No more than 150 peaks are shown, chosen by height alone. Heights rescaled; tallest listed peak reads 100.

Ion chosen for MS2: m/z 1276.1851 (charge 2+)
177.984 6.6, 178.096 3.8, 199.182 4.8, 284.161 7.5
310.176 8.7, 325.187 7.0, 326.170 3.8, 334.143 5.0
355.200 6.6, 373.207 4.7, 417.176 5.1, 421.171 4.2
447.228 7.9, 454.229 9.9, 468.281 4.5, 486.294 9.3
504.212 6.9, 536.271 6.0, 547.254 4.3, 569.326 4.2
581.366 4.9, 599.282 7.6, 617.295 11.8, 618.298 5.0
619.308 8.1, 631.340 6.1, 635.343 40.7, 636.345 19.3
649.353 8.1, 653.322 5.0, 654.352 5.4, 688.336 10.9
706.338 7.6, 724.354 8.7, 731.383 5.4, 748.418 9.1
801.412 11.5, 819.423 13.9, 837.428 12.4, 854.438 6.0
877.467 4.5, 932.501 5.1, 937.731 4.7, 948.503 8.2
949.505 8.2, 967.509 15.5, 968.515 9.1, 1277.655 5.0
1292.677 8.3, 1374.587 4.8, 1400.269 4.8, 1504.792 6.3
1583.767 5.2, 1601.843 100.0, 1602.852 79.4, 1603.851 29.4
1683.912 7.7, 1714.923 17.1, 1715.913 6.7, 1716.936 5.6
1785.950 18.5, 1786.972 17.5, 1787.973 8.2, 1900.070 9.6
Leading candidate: ISTYSTIAIPNIESIAELPLDYK
ID confidence: probable
Mods: none | Backbone bonds with an ion: 10 of 22 | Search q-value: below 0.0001
Peak assignments: [(310.176, "y2"), (635.343, "y5"), (748.418, "y6"), (877.467, "y7"), (948.503, "y8"), (1504.792, "y13"), (1601.843, "y14"), (801.412, "y14^2"), (1714.923, "y15"), (1785.950, "y16"), (653.322, "b6"), (837.428, "b8"), (731.383, "y6-17"), (284.161, "b3-18"), (447.228, "b4-18"), (819.423, "b8-18"), (932.501, "b9-18"), (325.187, "int. IPN"), (326.170, "int. PLD"), (373.207, "int. STIA"), (454.229, "int. PNIE"), (636.345, "y5 M+1"), (949.505, "y8 M+1"), (1602.852, "y14 M+1"), (1603.851, "y14 M+2"), (1715.913, "y15 M+1")]

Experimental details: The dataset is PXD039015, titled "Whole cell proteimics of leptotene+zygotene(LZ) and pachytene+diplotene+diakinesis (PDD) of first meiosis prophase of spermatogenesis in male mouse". Source organism: Mus musculus. Digestion was done with trypsin. Mass spectrometer Q Exactive Plus, fragmentation HCD.